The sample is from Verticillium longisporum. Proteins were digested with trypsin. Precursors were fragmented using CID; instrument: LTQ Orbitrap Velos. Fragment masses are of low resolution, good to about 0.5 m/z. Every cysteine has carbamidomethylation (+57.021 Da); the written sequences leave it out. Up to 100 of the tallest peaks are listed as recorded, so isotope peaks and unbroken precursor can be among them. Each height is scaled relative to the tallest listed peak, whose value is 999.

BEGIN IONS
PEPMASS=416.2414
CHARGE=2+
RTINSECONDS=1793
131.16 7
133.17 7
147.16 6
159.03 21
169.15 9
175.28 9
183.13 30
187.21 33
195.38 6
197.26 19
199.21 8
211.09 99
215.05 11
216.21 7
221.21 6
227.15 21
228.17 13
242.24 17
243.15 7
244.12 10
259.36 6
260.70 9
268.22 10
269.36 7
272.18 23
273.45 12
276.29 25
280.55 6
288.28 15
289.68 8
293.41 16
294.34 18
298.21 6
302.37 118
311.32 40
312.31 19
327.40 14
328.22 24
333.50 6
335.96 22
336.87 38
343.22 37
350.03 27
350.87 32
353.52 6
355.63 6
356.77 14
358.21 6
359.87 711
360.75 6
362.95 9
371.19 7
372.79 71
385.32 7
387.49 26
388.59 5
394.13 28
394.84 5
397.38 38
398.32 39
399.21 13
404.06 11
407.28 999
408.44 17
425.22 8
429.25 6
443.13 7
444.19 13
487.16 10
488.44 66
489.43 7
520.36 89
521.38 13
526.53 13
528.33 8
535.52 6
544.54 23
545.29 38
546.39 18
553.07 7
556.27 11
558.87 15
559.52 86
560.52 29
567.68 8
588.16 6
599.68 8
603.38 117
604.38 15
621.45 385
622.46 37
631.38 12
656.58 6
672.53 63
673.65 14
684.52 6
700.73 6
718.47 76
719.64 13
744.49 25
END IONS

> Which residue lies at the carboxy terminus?
Arginine, symbol R.

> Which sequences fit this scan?
LPTIMTR - high, 99%

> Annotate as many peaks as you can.
a2 = 183.13; b2 = 211.09; y2 = 276.29; y5-18^2 = 302.37; y5^2 = 311.32; y6^2 = 359.87; a4 = 397.38; y4 = 520.36; y4 M+1 = 521.38; y5-18 = 603.38; y5-18 M+1 = 604.38; y5 = 621.45; y5 M+1 = 622.46; y6 = 718.47; y6 M+1 = 719.64

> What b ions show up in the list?
b2.

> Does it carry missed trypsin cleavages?
None present.

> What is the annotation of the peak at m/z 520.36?
At m/z 520.36 the ion is y4, which denotes the last 4 residues (IMTR), charge 1+.